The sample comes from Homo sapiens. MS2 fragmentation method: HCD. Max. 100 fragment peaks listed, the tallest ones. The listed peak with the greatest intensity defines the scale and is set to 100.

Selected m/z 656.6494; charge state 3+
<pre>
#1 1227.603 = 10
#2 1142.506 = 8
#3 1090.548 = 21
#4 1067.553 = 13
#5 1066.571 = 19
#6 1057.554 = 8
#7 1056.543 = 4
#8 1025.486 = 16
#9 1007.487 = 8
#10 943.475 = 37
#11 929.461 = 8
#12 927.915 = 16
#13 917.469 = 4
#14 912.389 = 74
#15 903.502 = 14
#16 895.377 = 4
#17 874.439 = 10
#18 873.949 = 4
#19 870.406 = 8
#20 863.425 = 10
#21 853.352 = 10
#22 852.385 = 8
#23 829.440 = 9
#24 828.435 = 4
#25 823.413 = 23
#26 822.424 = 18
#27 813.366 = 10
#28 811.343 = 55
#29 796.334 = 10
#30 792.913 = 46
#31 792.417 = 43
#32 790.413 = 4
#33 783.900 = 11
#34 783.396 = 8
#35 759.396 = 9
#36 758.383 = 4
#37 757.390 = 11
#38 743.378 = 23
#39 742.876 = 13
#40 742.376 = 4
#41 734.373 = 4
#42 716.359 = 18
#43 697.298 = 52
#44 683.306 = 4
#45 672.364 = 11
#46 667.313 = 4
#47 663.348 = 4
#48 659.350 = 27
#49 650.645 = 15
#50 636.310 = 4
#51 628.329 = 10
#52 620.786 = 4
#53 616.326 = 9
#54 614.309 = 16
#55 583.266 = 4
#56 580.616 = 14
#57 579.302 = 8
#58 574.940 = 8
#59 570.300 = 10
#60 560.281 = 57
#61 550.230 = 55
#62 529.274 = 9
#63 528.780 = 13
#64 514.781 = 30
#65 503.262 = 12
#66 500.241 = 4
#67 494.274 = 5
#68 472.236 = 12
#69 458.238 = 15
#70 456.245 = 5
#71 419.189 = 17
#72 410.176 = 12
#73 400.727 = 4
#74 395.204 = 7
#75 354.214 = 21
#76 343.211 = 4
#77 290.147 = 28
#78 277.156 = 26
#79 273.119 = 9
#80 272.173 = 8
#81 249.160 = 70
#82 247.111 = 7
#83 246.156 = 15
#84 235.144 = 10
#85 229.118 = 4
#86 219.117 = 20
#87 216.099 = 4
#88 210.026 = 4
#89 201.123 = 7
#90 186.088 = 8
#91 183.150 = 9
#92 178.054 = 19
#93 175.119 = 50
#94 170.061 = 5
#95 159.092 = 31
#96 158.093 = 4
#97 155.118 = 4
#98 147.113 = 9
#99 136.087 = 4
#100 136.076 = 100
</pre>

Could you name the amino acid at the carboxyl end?
R (arginine).

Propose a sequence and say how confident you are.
{"IDDRKEWLTNFMEDR": "99%"}

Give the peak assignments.
912.389 = y7; 811.343 = y6; 550.230 = y4; 697.298 = y5; 175.119 = y1; 943.475 = b7; 159.092 = imm(W); 290.147 = y2; 419.189 = y3; 1025.486 = y8; 927.915 = y14(2+); 650.645 = precursor-18(3+); 580.616 = y13(3+); 528.780 = b8(2+); 472.236 = b7(2+); 757.390 = b6; 570.300 = b9-18(2+); 529.274 = int. DRKE; 273.119 = y2-17; 870.406 = y13(2+); 579.302 = b9(2+); 201.123 = a2; 158.093 = y1-17; 1056.543 = b8; 500.241 = b4; 229.118 = b2